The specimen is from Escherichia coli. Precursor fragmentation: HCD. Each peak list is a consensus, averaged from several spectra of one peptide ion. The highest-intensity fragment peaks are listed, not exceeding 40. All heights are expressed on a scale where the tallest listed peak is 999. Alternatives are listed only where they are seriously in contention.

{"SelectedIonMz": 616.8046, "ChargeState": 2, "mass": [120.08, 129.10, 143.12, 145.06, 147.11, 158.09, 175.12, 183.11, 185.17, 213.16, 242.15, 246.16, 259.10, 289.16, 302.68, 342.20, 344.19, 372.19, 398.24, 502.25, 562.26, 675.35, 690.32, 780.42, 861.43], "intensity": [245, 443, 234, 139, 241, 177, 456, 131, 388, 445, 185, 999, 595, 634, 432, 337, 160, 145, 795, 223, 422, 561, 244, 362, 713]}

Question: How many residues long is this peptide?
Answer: Peptide length = 11 residues.

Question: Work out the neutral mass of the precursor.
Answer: With 1.00728 as the proton mass, (m/z − 1.00728) × 2 = 1231.595 Da.

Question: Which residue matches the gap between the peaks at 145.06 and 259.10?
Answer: Observed 114.04, residue mass 114.04, matched to asparagine (N).

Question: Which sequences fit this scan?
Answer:
  SGNIWLTGDNR [99%]

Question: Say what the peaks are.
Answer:
- b2, 145.06
- y1-NH3, 158.09
- y1, 175.12
- b3, 259.10
- y2, 289.16
- a4, 344.19
- b4, 372.19
- y5, 562.26
- y6, 675.35
- y7, 861.43